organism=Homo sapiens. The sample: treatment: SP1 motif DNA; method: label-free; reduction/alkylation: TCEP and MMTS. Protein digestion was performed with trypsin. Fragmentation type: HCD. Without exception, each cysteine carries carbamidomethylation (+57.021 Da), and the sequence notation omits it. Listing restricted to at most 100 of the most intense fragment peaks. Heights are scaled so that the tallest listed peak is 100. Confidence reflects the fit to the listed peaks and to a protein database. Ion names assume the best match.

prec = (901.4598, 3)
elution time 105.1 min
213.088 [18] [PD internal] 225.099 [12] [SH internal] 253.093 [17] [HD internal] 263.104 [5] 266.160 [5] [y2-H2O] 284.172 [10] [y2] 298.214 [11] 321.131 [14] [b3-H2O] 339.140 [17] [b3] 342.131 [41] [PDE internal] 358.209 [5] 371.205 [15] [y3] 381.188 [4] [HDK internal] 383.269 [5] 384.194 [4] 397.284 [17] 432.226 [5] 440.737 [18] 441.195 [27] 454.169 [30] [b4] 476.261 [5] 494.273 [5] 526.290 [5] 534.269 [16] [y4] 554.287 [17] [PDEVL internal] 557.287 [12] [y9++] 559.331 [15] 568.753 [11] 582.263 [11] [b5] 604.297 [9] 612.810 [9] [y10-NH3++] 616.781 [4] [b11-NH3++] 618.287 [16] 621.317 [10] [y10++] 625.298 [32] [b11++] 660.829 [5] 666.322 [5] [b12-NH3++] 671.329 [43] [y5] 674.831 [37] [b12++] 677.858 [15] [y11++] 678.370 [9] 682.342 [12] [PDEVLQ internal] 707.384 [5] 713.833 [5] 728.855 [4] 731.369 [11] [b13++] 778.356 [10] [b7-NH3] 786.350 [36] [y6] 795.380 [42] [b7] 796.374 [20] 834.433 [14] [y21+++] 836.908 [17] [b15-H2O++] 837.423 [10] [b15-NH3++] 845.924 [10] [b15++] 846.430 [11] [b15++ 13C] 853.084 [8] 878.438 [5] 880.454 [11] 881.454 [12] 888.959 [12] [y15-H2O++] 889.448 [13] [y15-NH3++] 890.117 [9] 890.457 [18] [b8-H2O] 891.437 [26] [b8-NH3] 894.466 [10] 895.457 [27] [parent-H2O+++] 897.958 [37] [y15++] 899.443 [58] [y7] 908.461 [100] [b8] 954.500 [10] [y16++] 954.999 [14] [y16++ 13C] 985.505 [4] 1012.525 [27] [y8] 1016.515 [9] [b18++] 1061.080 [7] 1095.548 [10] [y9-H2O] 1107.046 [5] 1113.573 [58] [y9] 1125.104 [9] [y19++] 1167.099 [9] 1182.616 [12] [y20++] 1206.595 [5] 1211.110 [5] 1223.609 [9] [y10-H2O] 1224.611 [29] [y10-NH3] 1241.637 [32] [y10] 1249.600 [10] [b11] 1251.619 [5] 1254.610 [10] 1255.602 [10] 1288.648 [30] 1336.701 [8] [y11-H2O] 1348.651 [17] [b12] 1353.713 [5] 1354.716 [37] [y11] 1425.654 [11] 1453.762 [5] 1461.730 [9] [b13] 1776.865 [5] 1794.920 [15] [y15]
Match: SNHDKNVIPDEVLQTLLDHYSHK [confident]
Molecular formula: C118H184N34O39; Calculated monoisotopic mass: 2701.3460 Da; Mass error: +4.3 ppm; Share of listed intensity explained: 75%; Bonds covered: 17 of 22